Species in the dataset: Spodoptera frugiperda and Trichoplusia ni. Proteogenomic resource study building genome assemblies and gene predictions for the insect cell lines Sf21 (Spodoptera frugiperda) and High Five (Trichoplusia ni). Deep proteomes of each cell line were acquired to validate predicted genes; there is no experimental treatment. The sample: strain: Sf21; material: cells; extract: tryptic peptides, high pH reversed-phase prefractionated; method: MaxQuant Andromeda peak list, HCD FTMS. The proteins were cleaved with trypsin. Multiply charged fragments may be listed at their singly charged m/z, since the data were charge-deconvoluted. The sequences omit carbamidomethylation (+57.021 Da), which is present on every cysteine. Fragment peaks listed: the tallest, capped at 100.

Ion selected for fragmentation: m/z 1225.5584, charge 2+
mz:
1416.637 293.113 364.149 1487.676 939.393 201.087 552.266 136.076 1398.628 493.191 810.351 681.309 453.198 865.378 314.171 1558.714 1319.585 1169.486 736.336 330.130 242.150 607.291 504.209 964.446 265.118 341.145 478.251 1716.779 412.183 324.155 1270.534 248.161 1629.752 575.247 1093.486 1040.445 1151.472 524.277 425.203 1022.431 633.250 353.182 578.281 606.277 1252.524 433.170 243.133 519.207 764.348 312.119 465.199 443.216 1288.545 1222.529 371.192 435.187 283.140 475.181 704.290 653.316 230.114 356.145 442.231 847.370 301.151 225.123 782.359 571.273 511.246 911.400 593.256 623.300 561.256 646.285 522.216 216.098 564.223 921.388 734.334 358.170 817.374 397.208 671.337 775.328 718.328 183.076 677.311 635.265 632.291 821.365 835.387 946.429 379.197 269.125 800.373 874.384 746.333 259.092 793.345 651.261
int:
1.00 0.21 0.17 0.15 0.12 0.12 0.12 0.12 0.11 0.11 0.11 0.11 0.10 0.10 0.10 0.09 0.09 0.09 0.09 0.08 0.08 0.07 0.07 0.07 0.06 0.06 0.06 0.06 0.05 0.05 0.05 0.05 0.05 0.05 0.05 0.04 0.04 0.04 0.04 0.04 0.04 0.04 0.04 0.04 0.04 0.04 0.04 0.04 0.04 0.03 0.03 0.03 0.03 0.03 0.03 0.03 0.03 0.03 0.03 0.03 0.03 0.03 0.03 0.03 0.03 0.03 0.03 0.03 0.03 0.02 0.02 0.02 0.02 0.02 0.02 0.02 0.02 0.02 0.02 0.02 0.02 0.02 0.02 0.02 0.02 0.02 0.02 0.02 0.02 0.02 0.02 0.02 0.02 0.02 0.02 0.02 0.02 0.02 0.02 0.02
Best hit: YEAELQSAAAPPEEVEEETETK
Estimated confidence: 0.99
Alternative assignments: none close
Mods: none; Chemical formula: C104H160N24O44; Error: +0.1 ppm; Stretches of unproven order: Y1-E2, T19-E20, T21-K22
Matched peaks: 1416.637 [y12] | 293.113 [b2] | 364.149 [b3] | 1487.676 [y13] | 201.087 [int. EA] | 552.266 [int. PPEEV] | 136.076 [Y immonium] | 1398.628 [y12-H2O] | 493.191 [b4] | 681.309 [int. PPEEVE] | 453.198 [int. PPEE] | 865.378 [y7] | 314.171 [int. AEL] | 1558.714 [y14] | 1319.585 [y11] | 736.336 [y6] | 330.130 [int. EAE] | 242.150 [int. LQ] | 607.291 [y5] | 964.446 [y8] | 265.118 [a2] | 478.251 [y4] | 1716.779 [y16] | 324.155 [int. PPE] | 248.161 [y2] | 1629.752 [y15] | 1093.486 [y9] | 353.182 [int. ELQ-H2O] | 578.281 [a5] | 606.277 [b5] | 243.133 [int. EL] | 312.119 [int. EAE-H2O] | 465.199 [a4] | 443.216 [int. EAEL] | 1222.529 [y10] | 371.192 [int. ELQ] | 475.181 [b4-H2O] | 230.114 [int. SAA] | 356.145 [int. PEE] | 442.231 [int. AELQ] | 847.370 [y7-H2O] | 301.151 [int. SAAA] | 225.123 [int. EL-H2O] | 216.098 [int. QS] | 734.334 [b6] | 358.170 [int. QSAA] | 718.328 [y6-H2O] | 183.076 [int. EA-H2O] | 821.365 [b7] | 259.092 [int. EE]